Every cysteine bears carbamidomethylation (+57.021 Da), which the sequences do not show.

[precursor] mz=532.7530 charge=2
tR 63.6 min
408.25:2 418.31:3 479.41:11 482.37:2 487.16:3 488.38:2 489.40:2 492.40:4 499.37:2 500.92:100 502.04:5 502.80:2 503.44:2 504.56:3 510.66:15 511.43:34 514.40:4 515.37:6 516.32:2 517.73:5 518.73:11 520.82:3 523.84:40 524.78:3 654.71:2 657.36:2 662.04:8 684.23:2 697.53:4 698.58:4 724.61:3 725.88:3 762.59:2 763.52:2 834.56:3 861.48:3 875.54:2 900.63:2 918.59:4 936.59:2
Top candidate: [+43.0058]-FRYM[+15.9949]FGGK (outside chance, 25%) / another sequence or form (favoured, 75%)
Observed mass: 1063.491 Da
Peak labels:
  510.66 b3
  657.36 b4
  861.48 b6
  918.59 b7
  492.40 b3-H2O
  523.84 precursor-H2O++

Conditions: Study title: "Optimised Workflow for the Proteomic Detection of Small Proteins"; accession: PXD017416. The sample derives from Bacillus subtilis subsp. subtilis str. 168. Recorded for this sample: strain: 168 trp+; material: cells; extract: Lys-C digest; method: LTQ Orbitrap Elite, CID. MS/MS fragmentation: CID. The fragment scans are low resolution (about ±0.5 m/z).